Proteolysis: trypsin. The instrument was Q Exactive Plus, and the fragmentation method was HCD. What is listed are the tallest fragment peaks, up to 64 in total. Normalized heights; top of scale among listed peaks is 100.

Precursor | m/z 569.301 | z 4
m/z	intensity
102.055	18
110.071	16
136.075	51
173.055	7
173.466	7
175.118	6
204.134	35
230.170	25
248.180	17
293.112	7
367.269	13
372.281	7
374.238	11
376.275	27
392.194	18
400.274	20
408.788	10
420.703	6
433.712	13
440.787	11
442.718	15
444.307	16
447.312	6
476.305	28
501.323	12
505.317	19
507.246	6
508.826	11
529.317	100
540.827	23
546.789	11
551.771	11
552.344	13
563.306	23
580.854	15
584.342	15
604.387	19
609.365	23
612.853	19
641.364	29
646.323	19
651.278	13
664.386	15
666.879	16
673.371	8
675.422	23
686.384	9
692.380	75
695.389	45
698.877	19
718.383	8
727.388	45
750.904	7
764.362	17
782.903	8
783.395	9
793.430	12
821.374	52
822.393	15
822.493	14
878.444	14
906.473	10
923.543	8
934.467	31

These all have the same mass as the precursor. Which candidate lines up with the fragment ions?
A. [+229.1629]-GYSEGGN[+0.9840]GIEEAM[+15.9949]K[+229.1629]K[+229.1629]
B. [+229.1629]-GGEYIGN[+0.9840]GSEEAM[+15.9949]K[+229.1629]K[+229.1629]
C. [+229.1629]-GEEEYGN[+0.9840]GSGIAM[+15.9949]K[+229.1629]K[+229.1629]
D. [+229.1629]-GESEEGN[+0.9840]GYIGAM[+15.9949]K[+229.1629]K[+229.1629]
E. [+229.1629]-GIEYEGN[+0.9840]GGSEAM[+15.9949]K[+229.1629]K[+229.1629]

Chosen: E ([+229.1629]-GIEYEGN[+0.9840]GGSEAM[+15.9949]K[+229.1629]K[+229.1629]). Matched b and y ions: 5 for A, 5 for B, 4 for C, 4 for D and 14 for E.

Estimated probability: 0.99
Fragment annotation: 376.275 = y(1), 367.269 = y(2)²⁺, 440.787 = y(3)²⁺, 476.305 = y(4)²⁺, 540.827 = y(5)²⁺, 584.342 = y(6)²⁺, 612.853 = y(7)²⁺, 641.364 = y(8)²⁺, 698.877 = y(9)²⁺, 727.388 = y(10)²⁺, 400.274 = b(2), 529.317 = b(3), 692.380 = b(4), 878.444 = b(6), 408.788 = y(3)-CH4SO²⁺, 444.307 = y(4)-CH4SO²⁺, 508.826 = y(5)-CH4SO²⁺, 552.344 = y(6)-CH4SO²⁺, 580.854 = y(7)-CH4SO²⁺, 609.365 = y(8)-CH4SO²⁺, 666.879 = y(9)-CH4SO²⁺, 695.389 = y(10)-CH4SO²⁺, 718.383 = y(10)-H2O²⁺, 782.903 = y(11)-H2O²⁺, 783.395 = y(11)-NH3²⁺, 372.281 = a(2), 501.323 = a(3), 664.386 = a(4), 173.055 = int. GN[+0.9840], 293.112 = int. EY, 102.055 = imm E, 136.075 = imm Y, 230.170 = whole tag